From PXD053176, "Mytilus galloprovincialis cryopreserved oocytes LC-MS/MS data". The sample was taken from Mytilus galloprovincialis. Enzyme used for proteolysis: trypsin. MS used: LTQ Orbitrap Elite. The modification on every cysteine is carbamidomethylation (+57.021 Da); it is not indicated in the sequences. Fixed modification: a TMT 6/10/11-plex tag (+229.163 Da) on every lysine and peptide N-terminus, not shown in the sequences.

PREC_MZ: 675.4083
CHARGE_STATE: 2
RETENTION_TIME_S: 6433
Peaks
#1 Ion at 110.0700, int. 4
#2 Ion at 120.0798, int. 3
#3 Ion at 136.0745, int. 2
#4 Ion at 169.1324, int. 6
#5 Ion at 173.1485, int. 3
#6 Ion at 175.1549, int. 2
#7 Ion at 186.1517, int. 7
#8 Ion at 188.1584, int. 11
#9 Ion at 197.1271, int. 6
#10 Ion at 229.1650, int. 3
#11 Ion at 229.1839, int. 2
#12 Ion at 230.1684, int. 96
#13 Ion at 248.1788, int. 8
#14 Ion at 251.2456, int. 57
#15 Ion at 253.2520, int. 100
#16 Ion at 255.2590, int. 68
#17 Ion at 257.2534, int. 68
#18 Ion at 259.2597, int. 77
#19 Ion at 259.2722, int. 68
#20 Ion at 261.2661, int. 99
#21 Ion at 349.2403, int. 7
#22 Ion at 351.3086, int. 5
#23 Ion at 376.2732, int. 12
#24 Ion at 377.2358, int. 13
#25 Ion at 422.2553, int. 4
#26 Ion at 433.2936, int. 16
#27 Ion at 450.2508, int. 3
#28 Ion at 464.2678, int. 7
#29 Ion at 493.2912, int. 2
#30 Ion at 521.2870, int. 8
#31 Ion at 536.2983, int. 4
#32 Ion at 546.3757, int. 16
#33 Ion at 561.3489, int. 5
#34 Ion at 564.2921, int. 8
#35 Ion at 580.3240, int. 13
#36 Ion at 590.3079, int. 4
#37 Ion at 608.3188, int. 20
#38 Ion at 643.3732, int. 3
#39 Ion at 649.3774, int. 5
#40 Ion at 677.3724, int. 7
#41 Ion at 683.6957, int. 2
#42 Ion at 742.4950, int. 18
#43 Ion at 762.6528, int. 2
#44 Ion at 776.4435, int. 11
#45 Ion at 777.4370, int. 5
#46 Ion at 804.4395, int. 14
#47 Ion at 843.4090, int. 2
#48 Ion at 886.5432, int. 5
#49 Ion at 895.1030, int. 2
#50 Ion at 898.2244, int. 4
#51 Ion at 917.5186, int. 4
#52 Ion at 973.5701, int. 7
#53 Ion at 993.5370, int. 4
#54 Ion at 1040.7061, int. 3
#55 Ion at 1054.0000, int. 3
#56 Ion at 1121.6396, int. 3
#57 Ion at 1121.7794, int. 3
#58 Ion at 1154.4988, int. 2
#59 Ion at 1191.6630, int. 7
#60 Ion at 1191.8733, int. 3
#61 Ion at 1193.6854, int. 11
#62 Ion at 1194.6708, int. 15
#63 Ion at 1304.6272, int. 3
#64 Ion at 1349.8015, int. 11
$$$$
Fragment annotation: y1 at 376.2732; y2 at 433.2936; y3 at 546.3757; y5 at 742.4950; y7 at 886.5432; y8 at 973.5701; b1 at 377.2358; b2 at 464.2678; b3 at 521.2870; b4 at 608.3188; b6 at 804.4395; b7 at 917.5186; b4-18 at 590.3079; a1 at 349.2403; a3 at 493.2912; a4 at 580.3240; a6 at 776.4435; parent at 1349.8015; Imm-F at 120.0798; whole tag at 230.1684
Interpretation: FSGSPVIGK - secure, 99%
Elemental formula: C57[13C]8H106N12[15N]2O16
Calculated monoisotopic mass: 1348.8120 Da
Mass error: -7.4 ppm
Intensity explained: 29%
Bond coverage: 7 of 8
From protein: Methyltransferase FkbM domain-containing protein (MGAL_10B079460, A0A8B6DT32)
Location: 910-918
Observed mass: 1348.802 Da